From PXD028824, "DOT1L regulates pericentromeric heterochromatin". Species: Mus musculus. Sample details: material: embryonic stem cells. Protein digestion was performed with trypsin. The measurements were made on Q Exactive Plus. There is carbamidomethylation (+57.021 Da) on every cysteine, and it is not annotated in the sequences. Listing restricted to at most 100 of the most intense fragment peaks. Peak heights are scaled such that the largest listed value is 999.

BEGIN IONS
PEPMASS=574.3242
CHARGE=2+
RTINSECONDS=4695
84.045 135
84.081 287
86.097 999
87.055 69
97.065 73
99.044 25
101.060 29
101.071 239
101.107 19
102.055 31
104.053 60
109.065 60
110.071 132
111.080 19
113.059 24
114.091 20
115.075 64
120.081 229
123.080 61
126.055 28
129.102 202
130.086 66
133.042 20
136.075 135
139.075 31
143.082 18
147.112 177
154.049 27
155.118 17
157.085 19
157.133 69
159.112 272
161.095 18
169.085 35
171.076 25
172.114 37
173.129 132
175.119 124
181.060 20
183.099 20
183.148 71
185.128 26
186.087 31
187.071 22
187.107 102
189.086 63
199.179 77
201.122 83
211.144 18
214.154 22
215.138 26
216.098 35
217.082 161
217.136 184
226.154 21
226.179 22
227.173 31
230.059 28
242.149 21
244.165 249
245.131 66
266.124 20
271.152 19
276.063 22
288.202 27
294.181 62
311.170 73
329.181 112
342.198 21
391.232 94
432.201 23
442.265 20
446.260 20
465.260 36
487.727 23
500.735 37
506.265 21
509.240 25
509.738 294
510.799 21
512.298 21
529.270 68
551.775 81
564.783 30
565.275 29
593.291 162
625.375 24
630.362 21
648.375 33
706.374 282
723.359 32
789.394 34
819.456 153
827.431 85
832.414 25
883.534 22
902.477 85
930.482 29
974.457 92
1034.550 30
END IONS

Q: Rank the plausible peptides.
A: LSQILSDFPK (prob. 0.99)

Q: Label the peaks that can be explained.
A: [(86.097, "immonium L/I"), (84.081, "immonium K-17"), (706.374, "y6"), (244.165, "y2"), (101.071, "immonium Q"), (120.081, "immonium F"), (129.102, "y1-18"), (147.112, "y1"), (593.291, "y5"), (819.456, "y7"), (84.045, "immonium Q-17"), (173.129, "a2"), (329.181, "b3"), (391.232, "y3"), (201.122, "b2"), (311.170, "b3-18"), (130.086, "y1-17"), (465.260, "y8-18^2"), (1034.550, "y9"), (930.482, "y8-17"), (226.154, "y2-18"), (506.265, "y4"), (442.265, "b4"), (101.107, "immonium K")]

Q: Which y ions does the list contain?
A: y1, y2, y3, y4, y5, y6, y7 and y9.

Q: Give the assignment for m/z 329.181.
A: The identity of the m/z 329.181 peak is b3: the first 3 residues (LSQ), charge 1+.

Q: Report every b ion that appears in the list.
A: b2, b3 and b4.

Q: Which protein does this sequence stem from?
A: GTP-binding protein 4 (Gtpbp4, Q99ME9), residues 62 to 71.